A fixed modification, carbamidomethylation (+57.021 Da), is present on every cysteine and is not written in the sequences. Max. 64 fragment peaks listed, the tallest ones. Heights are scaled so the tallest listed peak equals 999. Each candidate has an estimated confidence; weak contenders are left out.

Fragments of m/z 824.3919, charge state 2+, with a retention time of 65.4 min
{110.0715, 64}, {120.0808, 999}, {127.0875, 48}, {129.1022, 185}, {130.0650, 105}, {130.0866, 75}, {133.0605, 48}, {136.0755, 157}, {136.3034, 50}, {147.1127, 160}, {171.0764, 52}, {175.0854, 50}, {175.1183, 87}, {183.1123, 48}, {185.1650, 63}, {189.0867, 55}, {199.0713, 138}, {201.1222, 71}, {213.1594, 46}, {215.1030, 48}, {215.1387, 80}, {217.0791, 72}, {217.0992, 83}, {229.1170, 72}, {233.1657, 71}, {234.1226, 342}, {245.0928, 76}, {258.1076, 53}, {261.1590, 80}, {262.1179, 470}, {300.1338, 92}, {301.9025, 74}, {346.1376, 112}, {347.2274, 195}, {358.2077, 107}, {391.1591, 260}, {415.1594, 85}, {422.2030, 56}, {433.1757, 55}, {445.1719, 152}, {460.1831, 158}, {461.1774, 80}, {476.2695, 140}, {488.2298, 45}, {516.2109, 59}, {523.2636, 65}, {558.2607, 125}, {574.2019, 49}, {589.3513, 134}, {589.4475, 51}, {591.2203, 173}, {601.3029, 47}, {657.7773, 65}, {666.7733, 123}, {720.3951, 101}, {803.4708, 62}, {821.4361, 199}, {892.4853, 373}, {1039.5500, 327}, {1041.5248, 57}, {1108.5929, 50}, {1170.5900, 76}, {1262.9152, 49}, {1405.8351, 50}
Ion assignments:
147.11  y1
347.23  y3
476.27  y4
589.35  y5
720.40  y6
821.44  y7
892.49  y8
1039.55  y9
1170.59  y10
217.08  b2
129.10  y1-H2O
130.09  y1-NH3
199.07  b2-H2O
346.14  b3-H2O
460.18  b4-H2O
591.22  b5-H2O
189.09  a2
183.11  SL-H2O internal
201.12  SL internal
234.12  FN-CO internal
262.12  FN internal
120.08  imm F
Proposed peptide: ESFNMFATMLESLK
How sure: high
PTMs: none | Precursor error: +0.5 ppm | Share of listed intensity explained: 59% | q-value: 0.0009 | Order not fixed by the main ion series: E1-S2, F3-N4, S12-L13

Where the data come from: The sample was digested using trypsin. Measured on Q Exactive (HCD).